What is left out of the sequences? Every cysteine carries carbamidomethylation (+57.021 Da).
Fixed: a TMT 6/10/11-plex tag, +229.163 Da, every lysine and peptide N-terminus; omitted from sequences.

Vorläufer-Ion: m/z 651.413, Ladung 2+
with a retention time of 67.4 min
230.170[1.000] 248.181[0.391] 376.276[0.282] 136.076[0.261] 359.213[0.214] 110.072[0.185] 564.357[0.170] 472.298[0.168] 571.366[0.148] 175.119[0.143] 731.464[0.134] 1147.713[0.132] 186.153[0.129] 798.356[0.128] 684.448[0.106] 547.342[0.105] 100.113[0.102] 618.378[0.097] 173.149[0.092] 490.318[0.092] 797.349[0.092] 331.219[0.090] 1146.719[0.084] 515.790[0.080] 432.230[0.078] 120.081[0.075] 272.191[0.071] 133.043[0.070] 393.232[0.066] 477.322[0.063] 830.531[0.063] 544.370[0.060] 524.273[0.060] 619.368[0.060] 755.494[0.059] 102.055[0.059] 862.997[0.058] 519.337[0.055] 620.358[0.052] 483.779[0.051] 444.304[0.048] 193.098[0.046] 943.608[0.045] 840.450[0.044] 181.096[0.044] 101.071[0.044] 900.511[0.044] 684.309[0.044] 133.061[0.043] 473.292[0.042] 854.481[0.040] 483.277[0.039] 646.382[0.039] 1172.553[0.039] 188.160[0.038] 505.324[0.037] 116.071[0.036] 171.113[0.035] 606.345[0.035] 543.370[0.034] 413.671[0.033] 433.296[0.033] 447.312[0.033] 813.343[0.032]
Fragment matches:
102.06	immonium E
230.17	tag ion
331.22	a1
359.21	b1
376.28	y1
444.30	a2
472.30	b2
473.29	y2-NH3
490.32	y2
543.37	a3
547.34	y3
571.37	b3
618.38	y4
684.45	b4
731.46	y5
755.49	b5
830.53	y6
943.61	y7
Proposed peptide: ELVLAGNK (confidence 99%)
Formula: C53[13C]8H106N12[15N]2O16 | Calculated mass: 1300.8120 Da | Backbone bonds with an ion: 7 of 7 | Measured neutral mass: 1300.811 Da | Residues whose order the peaks leave open: none

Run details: Source organism: Canis lupus familiaris. Sample details: material: cerebrospinal fluid; multiplexed groups: intervertebral disc herniation and healthy control, with pooled internal standard. Protease: trypsin. Mass spectrometer: Q Exactive Plus.